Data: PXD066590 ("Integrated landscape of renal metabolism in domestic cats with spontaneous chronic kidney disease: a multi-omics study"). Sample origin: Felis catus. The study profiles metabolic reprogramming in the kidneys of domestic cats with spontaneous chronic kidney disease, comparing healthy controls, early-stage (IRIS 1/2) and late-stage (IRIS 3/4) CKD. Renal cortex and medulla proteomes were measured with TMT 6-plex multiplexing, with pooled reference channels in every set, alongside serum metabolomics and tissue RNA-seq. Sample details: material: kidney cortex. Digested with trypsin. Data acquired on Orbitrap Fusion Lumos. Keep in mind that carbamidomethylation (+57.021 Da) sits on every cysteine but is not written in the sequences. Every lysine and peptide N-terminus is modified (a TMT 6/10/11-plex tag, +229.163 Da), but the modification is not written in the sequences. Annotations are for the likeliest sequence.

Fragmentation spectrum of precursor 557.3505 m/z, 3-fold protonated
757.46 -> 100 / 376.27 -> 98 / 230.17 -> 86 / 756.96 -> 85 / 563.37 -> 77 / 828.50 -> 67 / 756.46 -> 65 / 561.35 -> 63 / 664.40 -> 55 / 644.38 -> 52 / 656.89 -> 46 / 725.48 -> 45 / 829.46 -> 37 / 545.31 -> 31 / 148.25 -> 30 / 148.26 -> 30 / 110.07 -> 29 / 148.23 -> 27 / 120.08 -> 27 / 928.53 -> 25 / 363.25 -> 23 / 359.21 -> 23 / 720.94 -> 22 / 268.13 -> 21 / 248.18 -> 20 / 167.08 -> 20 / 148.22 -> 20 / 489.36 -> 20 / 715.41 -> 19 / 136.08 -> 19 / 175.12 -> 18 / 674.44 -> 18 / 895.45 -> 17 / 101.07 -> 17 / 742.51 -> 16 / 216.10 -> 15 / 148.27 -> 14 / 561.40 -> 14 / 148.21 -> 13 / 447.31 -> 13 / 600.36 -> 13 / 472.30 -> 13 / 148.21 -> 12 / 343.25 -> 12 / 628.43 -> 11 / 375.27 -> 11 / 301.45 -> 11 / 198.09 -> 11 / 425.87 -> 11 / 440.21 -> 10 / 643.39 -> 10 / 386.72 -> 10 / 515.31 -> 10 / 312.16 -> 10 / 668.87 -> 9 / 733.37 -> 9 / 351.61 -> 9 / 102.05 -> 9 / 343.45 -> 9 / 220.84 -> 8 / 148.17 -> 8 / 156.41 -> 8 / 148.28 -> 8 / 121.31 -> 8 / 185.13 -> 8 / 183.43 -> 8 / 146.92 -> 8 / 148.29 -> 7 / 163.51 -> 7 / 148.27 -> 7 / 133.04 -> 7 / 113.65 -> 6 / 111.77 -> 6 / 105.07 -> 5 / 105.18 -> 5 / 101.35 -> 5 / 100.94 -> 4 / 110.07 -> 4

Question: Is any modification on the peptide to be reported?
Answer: None.

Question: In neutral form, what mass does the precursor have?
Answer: First m/z − 1.00728, then × 3: 1669.030 Da.

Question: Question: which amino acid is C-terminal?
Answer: K, that is, lysine.

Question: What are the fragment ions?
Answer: 376.27 is y1 +K; 742.51 is y4 +PLR; 563.37 is y9^2+; 664.40 is y11^2+ +SD; 343.25 is b1 +I; 545.31 is b3 +SD; 715.41 is b5 +LG; 829.46 is b7 +GG; 928.53 is b8 +V; 628.43 is y3-17; 725.48 is y4-17; 363.25 is y4-17^2+; 230.17 is intact tag

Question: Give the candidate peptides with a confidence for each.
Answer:
#1 ISDLGGGVPLRK (firm)

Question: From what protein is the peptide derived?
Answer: Protein-serine/threonine kinase (PDK3, A0ABI7YB08), residues 285 to 296.

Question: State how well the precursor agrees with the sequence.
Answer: The computed m/z is 557.3504; the error is therefore +0.3 ppm.

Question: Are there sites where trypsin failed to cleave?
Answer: 1; cleavage was missed after R11.